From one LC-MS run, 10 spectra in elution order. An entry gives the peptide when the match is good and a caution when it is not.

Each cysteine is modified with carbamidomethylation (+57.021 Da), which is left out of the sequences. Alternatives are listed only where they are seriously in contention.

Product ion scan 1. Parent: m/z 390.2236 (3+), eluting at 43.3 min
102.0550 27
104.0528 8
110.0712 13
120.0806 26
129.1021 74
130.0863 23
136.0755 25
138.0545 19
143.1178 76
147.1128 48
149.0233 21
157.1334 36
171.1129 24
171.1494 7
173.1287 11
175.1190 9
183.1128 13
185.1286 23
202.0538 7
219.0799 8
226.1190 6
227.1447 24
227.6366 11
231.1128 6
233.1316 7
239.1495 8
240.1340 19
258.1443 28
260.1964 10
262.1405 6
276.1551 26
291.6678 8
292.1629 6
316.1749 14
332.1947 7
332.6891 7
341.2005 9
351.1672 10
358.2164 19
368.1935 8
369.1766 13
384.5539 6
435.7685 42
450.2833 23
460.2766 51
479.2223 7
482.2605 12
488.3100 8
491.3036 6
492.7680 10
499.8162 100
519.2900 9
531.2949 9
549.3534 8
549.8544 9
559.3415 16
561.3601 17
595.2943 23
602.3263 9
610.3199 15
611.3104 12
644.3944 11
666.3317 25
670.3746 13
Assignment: unassigned
Neutral mass: 1167.649 Da

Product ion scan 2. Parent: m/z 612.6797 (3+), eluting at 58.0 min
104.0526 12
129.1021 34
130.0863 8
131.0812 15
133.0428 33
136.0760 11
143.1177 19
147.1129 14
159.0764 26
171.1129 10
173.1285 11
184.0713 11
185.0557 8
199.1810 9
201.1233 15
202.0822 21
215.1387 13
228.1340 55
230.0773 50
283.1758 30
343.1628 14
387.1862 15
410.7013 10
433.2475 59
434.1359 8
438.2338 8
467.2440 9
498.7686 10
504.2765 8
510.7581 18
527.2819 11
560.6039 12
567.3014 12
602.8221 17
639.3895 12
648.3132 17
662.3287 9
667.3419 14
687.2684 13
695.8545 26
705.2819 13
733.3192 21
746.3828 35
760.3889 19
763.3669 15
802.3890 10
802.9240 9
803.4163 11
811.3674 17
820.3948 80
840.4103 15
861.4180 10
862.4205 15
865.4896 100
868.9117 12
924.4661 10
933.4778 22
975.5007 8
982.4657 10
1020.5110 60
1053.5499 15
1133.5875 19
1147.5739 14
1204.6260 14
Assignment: unknown
Neutral mass: 1835.017 Da
Part of the spectrum fits: TGCDSLAISIGTSHGAYK/3 at m/z 613.30, with 147.1129 y1; 159.0764 b2; 434.1359 b4; 438.2338 y4; 662.3287 y6; 820.3948 y8; 933.4778 y9; 1020.5110 y10; 1133.5875 y11; 1204.6260 y12

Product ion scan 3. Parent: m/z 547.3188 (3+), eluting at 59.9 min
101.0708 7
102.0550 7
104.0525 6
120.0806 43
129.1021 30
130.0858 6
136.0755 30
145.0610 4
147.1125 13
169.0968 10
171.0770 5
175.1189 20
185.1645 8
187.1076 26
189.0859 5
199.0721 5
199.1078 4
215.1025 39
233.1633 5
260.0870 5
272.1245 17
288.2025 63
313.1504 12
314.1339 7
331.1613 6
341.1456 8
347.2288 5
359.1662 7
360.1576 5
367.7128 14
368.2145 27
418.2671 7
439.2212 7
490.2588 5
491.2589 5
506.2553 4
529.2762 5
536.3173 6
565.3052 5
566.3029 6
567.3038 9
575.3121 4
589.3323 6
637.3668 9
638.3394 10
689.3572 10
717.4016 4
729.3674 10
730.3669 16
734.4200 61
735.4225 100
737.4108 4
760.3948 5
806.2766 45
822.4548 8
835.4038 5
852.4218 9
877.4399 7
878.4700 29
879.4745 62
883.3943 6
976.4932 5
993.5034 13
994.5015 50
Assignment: IKVGIIQQANTADLR (0.70)
Neutral mass: 1638.935 Da
Peak assignments: 101.0708 immonium Q; 175.1189 y1; 288.2025 y2; 565.3052 y10++; 575.3121 y5; 689.3572 y6; 760.3948 y7
Likely co-fragmented peptide: VDGSPTTFLR/2 at m/z 546.79, with 215.1025 b2; 272.1245 b3; 536.3173 y4; 637.3668 y5; 734.4200 y6; 878.4700 y8; 993.5034 y9

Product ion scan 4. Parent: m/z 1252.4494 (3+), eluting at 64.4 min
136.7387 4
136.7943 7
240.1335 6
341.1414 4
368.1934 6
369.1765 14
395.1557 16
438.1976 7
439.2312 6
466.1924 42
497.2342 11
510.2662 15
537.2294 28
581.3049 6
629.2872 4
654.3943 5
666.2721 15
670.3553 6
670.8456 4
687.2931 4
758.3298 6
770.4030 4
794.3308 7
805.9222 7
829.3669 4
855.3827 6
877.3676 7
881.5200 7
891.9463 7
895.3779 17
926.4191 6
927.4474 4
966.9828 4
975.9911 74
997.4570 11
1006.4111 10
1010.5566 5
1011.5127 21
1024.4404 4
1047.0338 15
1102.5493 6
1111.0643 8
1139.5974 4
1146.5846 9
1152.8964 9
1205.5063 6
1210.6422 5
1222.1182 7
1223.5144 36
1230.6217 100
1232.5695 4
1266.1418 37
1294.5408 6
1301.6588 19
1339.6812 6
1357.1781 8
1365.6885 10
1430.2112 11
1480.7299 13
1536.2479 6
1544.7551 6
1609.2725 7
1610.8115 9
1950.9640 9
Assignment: no confident match
Neutral mass: 3754.326 Da

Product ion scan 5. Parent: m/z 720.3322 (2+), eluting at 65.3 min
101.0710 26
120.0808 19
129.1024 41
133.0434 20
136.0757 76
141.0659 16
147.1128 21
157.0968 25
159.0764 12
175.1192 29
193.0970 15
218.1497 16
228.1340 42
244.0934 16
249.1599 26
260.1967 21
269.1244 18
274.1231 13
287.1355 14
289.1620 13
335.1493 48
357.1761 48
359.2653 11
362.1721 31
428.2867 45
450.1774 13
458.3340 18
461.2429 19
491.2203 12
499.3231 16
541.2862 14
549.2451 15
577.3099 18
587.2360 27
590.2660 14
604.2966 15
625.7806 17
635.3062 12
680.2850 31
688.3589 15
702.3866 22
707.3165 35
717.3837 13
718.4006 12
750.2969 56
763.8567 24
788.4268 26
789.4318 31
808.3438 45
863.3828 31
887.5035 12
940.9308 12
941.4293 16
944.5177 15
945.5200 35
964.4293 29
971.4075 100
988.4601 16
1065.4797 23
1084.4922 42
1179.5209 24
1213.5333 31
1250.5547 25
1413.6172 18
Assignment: unassigned
Neutral mass: 1438.650 Da
Part of the spectrum fits: LNELYQMCVDR/2 at m/z 720.83, with 175.1192 y1; 228.1340 b2; 357.1761 b3; 549.2451 y4; 680.2850 y5; 808.3438 y6; 971.4075 y7; 1084.4922 y8; 1213.5333 y9

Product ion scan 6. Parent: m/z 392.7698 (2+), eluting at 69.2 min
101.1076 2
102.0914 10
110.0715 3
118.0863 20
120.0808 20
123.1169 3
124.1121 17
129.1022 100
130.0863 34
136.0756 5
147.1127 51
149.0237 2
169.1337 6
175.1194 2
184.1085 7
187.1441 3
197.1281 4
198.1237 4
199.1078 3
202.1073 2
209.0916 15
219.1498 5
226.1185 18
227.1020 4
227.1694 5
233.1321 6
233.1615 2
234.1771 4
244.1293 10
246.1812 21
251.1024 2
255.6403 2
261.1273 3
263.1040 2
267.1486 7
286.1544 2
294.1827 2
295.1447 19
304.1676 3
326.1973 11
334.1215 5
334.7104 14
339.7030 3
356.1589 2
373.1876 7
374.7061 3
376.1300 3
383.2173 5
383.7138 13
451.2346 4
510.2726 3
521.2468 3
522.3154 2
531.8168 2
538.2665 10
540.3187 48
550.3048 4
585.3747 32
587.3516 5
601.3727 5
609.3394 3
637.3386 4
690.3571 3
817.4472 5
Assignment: unassigned
Neutral mass: 783.525 Da

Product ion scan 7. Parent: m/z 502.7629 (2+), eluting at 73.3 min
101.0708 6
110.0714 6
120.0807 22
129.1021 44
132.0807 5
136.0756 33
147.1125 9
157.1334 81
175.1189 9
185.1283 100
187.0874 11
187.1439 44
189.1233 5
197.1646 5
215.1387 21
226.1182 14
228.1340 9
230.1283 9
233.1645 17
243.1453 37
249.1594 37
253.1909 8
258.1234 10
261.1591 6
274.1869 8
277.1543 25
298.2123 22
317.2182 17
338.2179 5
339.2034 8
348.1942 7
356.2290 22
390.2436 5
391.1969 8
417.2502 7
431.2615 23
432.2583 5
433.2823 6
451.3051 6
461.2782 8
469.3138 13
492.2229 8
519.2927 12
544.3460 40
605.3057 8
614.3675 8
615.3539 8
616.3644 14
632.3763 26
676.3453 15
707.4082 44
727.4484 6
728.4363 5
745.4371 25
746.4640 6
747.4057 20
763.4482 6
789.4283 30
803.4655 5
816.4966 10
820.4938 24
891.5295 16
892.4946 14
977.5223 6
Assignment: QVTAIGEMR (0.75)
Neutral mass: 1003.511 Da
Peak assignments: 101.0708 a1; 175.1189 y1; 228.1340 b2; 492.2229 y4; 605.3057 y5; 676.3453 y6
Likely co-fragmented peptide: LALYINKLG/2 at m/z 502.81, with 185.1283 b2; 189.1233 y2; 298.2123 b3; 317.2182 y3; 431.2615 y4; 461.2782 b4; 544.3460 y5; 707.4082 y6; 816.4966 b7; 820.4938 y7; 891.5295 y8

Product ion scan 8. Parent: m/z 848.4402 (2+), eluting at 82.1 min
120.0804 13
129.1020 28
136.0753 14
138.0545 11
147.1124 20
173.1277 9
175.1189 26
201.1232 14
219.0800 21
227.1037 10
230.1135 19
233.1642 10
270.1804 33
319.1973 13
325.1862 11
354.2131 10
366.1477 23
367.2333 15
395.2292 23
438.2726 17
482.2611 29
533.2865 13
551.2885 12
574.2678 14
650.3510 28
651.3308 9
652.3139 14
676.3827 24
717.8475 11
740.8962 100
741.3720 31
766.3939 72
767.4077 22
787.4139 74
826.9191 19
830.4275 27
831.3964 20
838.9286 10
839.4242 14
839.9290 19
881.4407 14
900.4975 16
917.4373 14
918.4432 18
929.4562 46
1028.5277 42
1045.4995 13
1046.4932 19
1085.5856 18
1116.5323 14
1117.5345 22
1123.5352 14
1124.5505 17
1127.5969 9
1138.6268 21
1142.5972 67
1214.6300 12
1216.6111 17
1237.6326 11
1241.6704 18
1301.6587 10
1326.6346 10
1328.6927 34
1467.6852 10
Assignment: [-17.0265]-QLGLSSVVYPGAQHTR (0.90)
PTMs: cyclisation to pyroglutamate on the N-terminus
Error: -4.8 ppm
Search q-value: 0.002
Neutral mass: 1694.866 Da
Peak assignments: 136.0753 immonium Y; 175.1189 y1; 367.2333 a4; 395.2292 b4; 482.2611 b5; 650.3510 b7-H2O; 651.3308 y12++; 652.3139 y6-NH3; 766.3939 y7; 839.9290 precursor-NH3++; 929.4562 y8; 1028.5277 y9; 1127.5969 y10; 1214.6300 y11; 1301.6587 y12

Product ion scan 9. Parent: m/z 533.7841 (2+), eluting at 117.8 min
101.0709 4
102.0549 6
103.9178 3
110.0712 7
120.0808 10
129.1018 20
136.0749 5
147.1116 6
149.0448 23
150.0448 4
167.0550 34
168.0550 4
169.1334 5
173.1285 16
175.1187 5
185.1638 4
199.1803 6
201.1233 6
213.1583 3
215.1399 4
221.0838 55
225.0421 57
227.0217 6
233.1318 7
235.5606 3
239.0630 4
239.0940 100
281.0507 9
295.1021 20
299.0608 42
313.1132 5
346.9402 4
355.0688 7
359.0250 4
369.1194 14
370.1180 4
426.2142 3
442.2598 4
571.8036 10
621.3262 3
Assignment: no confident match
Neutral mass: 1065.554 Da

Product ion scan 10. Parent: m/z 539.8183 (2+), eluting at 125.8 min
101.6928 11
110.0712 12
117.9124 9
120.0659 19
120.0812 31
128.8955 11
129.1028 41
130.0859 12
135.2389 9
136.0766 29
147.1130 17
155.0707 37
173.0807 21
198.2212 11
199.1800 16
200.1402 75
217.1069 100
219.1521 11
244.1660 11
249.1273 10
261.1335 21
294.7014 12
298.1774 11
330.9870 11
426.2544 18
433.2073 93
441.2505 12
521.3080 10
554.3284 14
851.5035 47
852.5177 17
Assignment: unassigned
Neutral mass: 1077.622 Da

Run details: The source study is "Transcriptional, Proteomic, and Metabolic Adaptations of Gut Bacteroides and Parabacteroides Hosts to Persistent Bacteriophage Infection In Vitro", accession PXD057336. The protease here was trypsin. Instrument: Orbitrap Exploris 480 (fragmentation by HCD).